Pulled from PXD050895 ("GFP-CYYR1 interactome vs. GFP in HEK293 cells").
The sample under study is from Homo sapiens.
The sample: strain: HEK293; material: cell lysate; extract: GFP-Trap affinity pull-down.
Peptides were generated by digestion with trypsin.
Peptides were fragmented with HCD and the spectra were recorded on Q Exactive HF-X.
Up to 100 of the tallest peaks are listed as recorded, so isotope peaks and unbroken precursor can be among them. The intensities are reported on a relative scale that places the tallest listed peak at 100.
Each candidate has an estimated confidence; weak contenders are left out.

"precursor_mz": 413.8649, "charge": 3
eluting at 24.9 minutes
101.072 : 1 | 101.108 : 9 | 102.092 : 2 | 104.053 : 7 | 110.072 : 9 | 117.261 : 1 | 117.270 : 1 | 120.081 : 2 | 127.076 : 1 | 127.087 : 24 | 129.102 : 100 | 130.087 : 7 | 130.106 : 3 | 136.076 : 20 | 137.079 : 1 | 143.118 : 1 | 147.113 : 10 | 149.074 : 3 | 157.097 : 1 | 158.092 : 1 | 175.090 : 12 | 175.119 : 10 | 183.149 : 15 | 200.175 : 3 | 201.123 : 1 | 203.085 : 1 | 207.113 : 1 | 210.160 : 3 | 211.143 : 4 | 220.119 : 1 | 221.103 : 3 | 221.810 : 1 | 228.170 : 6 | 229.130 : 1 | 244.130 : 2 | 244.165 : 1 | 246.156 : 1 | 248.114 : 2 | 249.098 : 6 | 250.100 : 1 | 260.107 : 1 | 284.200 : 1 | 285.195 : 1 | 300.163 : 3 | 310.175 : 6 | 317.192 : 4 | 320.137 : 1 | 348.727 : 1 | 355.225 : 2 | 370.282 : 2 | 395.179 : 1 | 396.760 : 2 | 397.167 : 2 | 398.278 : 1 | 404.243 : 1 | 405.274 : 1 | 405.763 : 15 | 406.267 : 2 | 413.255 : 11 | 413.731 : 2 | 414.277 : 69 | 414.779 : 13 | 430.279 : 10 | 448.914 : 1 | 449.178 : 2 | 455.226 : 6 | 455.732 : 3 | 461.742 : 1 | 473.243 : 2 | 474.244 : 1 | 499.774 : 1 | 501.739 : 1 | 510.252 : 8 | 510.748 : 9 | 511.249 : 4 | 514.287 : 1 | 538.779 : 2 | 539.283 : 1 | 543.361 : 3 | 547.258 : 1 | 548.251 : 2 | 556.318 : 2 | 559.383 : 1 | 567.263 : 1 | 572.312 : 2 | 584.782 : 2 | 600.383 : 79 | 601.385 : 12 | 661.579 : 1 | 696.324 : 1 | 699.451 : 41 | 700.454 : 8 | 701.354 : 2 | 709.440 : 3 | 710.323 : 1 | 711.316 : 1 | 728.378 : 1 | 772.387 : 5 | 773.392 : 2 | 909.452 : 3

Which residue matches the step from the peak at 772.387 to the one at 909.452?
Observed 137.065, residue mass 137.059, matched to histidine (H).

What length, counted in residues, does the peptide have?
10 residues.

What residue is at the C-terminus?
Lysine, i.e. K.

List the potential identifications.
* AMQHAEVYYK, firm, 99%

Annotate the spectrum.
101.072: imm(Q)
101.108: imm(K)
104.053: imm(M)
110.072: imm(H)
129.102: y1-18
130.087: y1-17
130.106: y1-18 iso1
136.076: imm(Y)
137.079: imm(Y) iso1
147.113: y1
175.090: a2
203.085: b2
310.175: y2
397.167: MQH internal
455.226: y7(2+)
455.732: y7(2+) iso1
473.243: y3
474.244: y3 iso1
510.252: y8-18(2+)
510.748: y8-17(2+)
511.249: y8-17(2+) iso1
572.312: y4
584.782: y9(2+)
701.354: y5
772.387: y6
773.392: y6 iso1
909.452: y7